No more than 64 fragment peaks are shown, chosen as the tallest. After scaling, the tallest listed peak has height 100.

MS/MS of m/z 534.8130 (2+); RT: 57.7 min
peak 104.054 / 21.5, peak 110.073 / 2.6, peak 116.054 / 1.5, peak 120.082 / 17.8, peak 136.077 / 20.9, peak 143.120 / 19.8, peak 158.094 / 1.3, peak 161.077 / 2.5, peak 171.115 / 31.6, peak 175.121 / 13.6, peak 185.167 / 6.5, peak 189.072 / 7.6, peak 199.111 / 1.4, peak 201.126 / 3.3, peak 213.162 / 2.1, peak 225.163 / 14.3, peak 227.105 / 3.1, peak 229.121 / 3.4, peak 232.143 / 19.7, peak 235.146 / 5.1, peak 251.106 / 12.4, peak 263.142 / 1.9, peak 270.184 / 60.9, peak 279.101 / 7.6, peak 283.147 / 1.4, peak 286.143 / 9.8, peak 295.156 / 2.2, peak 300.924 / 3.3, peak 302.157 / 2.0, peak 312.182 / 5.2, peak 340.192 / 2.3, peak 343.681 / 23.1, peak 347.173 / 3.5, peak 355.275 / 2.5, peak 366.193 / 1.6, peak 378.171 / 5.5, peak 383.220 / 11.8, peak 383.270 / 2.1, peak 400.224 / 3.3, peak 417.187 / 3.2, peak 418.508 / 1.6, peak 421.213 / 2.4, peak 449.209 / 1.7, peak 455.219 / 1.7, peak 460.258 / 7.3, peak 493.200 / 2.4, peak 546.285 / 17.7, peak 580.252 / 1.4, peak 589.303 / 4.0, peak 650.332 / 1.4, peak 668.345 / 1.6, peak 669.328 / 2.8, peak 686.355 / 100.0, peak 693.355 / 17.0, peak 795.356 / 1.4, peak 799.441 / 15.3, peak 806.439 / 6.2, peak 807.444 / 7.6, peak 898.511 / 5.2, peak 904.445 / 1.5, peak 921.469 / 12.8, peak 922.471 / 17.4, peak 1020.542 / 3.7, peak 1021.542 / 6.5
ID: GLVIPELDGR
Confidence: 99%
PTMs: none; Molecular formula: C47H81N13O15; Backbone bonds with an ion: 8 of 9; Precursor neutral mass: 1067.611 Da; Termini: one end was not made by the enzyme
Fragment ions:
peak 104.054 / 21.5 = unknown, peak 110.073 / 2.6 = unknown, peak 116.054 / 1.5 = unknown, peak 120.082 / 17.8 = unknown, peak 136.077 / 20.9 = unknown, peak 143.120 / 19.8 = a2+, peak 158.094 / 1.3 = y1-NH3+, peak 161.077 / 2.5 = unknown, peak 171.115 / 31.6 = b2+, peak 175.121 / 13.6 = y1+, peak 185.167 / 6.5 = LV-CO internal, peak 189.072 / 7.6 = unknown, peak 199.111 / 1.4 = PE-CO internal, peak 201.126 / 3.3 = LD-CO internal, peak 213.162 / 2.1 = LV internal, peak 225.163 / 14.3 = unknown, peak 227.105 / 3.1 = PE internal, peak 229.121 / 3.4 = LD internal, peak 232.143 / 19.7 = y2+, peak 235.146 / 5.1 = unknown, peak 251.106 / 12.4 = unknown, peak 263.142 / 1.9 = unknown, peak 270.184 / 60.9 = b3+, peak 279.101 / 7.6 = unknown, peak 283.147 / 1.4 = unknown, peak 286.143 / 9.8 = LDG internal, peak 295.156 / 2.2 = y5++, peak 300.924 / 3.3 = unknown, peak 302.157 / 2.0 = unknown, peak 312.182 / 5.2 = unknown, peak 340.192 / 2.3 = IPE internal, peak 343.681 / 23.1 = y6++, peak 347.173 / 3.5 = y3+, peak 355.275 / 2.5 = a4+, peak 366.193 / 1.6 = unknown, peak 378.171 / 5.5 = unknown, peak 383.220 / 11.8 = unknown, peak 383.270 / 2.1 = b4+, peak 400.224 / 3.3 = y7++, peak 417.187 / 3.2 = unknown, peak 418.508 / 1.6 = unknown, peak 421.213 / 2.4 = unknown, peak 449.209 / 1.7 = unknown, peak 455.219 / 1.7 = PELD internal, peak 460.258 / 7.3 = y4+, peak 493.200 / 2.4 = unknown, peak 546.285 / 17.7 = unknown, peak 580.252 / 1.4 = unknown, peak 589.303 / 4.0 = y5+, peak 650.332 / 1.4 = unknown, peak 668.345 / 1.6 = y6-H2O+, peak 669.328 / 2.8 = y6-NH3+, peak 686.355 / 100.0 = y6+, peak 693.355 / 17.0 = unknown, peak 795.356 / 1.4 = unknown, peak 799.441 / 15.3 = y7+, peak 806.439 / 6.2 = unknown, peak 807.444 / 7.6 = unknown, peak 898.511 / 5.2 = y8+, peak 904.445 / 1.5 = unknown, peak 921.469 / 12.8 = unknown, peak 922.471 / 17.4 = unknown, peak 1020.542 / 3.7 = unknown, peak 1021.542 / 6.5 = unknown

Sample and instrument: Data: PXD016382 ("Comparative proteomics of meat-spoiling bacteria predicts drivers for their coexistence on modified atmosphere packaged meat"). The sample: material: bacterial cells; medium: meat simulation medium; time: exponential growth phase. Peptides were generated by digestion with trypsin. Mass spectrometer Q Exactive HF-X, fragmentation HCD.